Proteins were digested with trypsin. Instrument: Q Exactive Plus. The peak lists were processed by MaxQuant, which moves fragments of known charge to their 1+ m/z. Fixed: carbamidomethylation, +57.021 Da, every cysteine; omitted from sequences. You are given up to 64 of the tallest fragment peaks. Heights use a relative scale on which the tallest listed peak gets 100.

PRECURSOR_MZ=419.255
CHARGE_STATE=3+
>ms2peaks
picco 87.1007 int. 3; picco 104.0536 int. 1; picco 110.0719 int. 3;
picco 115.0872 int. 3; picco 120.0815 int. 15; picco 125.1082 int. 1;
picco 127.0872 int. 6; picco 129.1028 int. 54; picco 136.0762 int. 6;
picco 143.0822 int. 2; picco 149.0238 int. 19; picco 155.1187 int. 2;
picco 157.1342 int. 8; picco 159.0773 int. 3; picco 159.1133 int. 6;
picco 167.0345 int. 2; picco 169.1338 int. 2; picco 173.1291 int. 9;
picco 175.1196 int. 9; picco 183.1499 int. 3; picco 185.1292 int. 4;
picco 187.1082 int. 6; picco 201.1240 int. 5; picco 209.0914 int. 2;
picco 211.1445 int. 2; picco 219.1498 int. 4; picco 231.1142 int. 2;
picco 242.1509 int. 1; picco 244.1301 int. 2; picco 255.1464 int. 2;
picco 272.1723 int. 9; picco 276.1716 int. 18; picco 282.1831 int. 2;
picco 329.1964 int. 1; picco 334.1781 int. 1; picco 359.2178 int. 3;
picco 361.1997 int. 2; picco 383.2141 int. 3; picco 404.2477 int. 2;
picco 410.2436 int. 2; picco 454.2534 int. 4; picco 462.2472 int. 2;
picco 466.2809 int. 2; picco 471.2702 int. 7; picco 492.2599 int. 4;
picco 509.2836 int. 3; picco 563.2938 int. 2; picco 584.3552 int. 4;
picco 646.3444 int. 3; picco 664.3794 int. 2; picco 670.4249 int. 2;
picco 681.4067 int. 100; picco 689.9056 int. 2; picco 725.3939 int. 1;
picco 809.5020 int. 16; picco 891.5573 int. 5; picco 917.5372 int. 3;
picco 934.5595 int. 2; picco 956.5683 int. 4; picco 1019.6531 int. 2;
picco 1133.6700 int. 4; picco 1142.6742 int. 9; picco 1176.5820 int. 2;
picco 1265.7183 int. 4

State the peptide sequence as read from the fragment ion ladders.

With m/z 419.255 and charge 3+, the precursor has a neutral mass of 1254.743 Da.

Beginning at water plus a proton (19.018), read the y ions from the C-terminus:
y1 175.1196: +156.1018 = R
y2 272.1723: +97.0527 = P
y4 471.2702: +199.0979 = a gap that could be A + Q
y5 584.3552: +113.0850 = L/I
y6 681.4067: +97.0515 = P
y7 809.5020: +128.0953 = K
y8 956.5683: +147.0663 = F
y10 1142.6742: +186.1059 = a gap that could be S + V
What is left from the last y ion to MH+: 113.08 = L/I

Reading, N- to C-terminus: L[186.1059]FKPL[199.0979]PR (unresolved stretches are given as masses). Leu and Ile weigh the same, so both are written L.

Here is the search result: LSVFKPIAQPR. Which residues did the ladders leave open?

186.1059 = SV (calculated 186.100)
199.0979 = AQ (calculated 199.096)
Whole peptide: calculated 1254.745 Da, measured 1254.743.

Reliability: 99%
Fragment annotation:
immonium F	120.0815
int. IA-CO	157.1342
int. SV-CO	159.1133
a2	173.1291
y1	175.1196
int. PI-CO	183.1499
int. IA	185.1292
int. SV	187.1082
b2	201.1240
int. PI	211.1445
y2-NH3	255.1464
y2	272.1723
int. FK	276.1716
b3-H2O	282.1831
int. SVF	334.1781
int. PIAQ	410.2436
y4	471.2702
y5	584.3552
y6-NH3	664.3794
y6	681.4067
y7	809.5020
y8	956.5683
y10	1142.6742